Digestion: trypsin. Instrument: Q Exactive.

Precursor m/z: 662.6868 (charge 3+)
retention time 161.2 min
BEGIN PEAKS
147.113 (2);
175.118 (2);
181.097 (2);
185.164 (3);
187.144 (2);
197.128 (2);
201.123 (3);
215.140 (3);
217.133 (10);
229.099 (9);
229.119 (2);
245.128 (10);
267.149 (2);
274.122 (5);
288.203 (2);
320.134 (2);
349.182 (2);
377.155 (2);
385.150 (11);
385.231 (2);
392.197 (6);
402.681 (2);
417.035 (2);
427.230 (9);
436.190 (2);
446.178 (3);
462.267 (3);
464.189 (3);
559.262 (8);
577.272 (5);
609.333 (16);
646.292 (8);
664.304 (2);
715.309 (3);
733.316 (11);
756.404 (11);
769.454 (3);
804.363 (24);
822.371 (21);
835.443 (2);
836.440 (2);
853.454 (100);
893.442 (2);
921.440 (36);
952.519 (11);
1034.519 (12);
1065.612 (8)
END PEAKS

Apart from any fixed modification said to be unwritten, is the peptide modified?
Yes. Modification entry: cyclisation to pyroglutamate on the N-terminus.

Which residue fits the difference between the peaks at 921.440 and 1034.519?
The observed gap, 113.079, agrees with the residue mass of leucine or isoleucine (L/I), 113.084.

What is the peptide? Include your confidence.
(pyro)-QHAGSLSSAVLVPFFLSSR
Assignment confidence: 99%

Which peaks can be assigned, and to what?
[(175.118, "y1"), (197.128, "internal VP"), (201.123, "internal SL"), (217.133, "internal PF-CO"), (245.128, "internal PF"), (320.134, "b3"), (349.182, "y3"), (377.155, "b4"), (392.197, "internal PFF"), (402.681, "b9-H2O++"), (427.230, "y7++"), (436.190, "a5"), (446.178, "b5-H2O"), (462.267, "y4"), (464.189, "b5"), (559.262, "b6-H2O"), (577.272, "b6"), (609.333, "y5"), (646.292, "b7-H2O"), (664.304, "b7"), (733.316, "b8-H2O"), (756.404, "y6"), (804.363, "b9-H2O"), (822.371, "b9"), (835.443, "y7-H2O"), (853.454, "y7"), (893.442, "a10"), (921.440, "b10"), (952.519, "y8"), (1034.519, "b11"), (1065.612, "y9")]

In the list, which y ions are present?
y1, y3, y4, y5, y6, y7, y8 and y9.